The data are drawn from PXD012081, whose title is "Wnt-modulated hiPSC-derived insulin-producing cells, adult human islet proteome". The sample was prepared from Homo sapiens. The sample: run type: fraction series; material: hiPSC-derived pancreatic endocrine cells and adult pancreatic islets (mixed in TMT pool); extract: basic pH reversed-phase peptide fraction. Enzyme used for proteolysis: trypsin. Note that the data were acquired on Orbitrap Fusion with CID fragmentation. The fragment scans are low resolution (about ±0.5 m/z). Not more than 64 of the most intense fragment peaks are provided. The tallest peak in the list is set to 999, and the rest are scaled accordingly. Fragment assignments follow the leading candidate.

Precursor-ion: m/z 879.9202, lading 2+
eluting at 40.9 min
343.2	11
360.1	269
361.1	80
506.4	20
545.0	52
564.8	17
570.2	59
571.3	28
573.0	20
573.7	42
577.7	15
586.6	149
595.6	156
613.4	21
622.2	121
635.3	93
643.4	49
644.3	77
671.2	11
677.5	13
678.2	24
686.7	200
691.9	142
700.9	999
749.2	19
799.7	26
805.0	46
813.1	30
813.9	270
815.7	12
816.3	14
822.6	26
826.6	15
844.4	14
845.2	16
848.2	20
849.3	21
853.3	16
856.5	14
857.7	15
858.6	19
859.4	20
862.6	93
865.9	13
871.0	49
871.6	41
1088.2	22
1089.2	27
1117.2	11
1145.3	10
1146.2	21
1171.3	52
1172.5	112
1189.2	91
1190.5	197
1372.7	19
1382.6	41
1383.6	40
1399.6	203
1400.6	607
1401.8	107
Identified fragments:
ion	m/z
y(3)+	360.1
y(5)+	570.2
b(1)+	343.2
b(3)+	643.4
b(10)+	1399.6
b(8)-NH3+	1172.5
b(10)-NH3+	1382.6
prec-H2O++	871.0
y(3)+ iso1	361.1
y(5)+ iso1	571.3
b(10)-NH3+ iso1	1383.6
Best candidate: [+229.1629]-IYHGNC[+57.0215]NTPIPED (confidence 99%)
Chemical formula: C73[13C]4H116N19[15N]O25S
Monoisotopic mass: 1757.8246 Da
Error: +0.7 ppm
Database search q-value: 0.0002